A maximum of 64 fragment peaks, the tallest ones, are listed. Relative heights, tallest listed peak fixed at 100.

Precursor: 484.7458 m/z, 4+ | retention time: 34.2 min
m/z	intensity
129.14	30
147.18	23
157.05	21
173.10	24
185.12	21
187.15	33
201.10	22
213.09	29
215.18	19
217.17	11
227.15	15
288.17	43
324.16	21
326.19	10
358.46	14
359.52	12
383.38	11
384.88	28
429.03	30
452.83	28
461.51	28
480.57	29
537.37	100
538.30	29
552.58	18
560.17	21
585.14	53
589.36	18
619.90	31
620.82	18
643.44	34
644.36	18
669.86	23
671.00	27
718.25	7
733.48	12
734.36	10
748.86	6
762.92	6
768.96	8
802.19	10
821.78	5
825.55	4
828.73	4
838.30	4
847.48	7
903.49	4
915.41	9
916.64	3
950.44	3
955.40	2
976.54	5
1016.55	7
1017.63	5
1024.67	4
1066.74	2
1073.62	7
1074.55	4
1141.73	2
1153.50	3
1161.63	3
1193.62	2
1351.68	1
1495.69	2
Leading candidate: SVHVPMPDPEVQERTSK [0.99]
Matched intensity: 27%
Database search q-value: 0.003
Source protein: NKAP domain containing 1 (Nkapd1, E9PUQ3)
Stretches of unproven order: S1-V2, V4-M6, P7-D8, V11-S16
Peak identities:
ion	m/z
y1	147.18
y7	847.48
y8	976.54
y9	1073.62
y9^2	537.37
y11^2	643.44
b2	187.15
b3	324.16
y1-H2O	129.14
y2-NH3	217.17
b6^2 or y8^3	326.19
y9 iso1	1074.55

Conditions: Sample from Mus musculus. The study seeks binding partners of the synaptic protein CTNND2 (delta-catenin) in developing synapses. Synaptic membrane fractions from postnatal day 15 mouse brains were immunoprecipitated with an anti-CTNND2 antibody or control rabbit IgG, and the bound proteins were identified by LC-MS/MS. Brain subcellular fractionation gave CHAPS-solubilised synaptic membranes; co-IP used anti-CTNND2 or IgG cross-linked to protein G magnetic beads; on-bead trypsin/LysC digestion; C18 StageTip desalting; LC-MS/MS on an Orbitrap Fusion. Sample conditions: strain: Swiss; material: brain synaptic membrane fraction; time: postnatal day 15. The digest was prepared with trypsin. Instrument: Orbitrap Fusion; fragmentation: HCD. The fragment scans are low resolution (about ±0.5 m/z).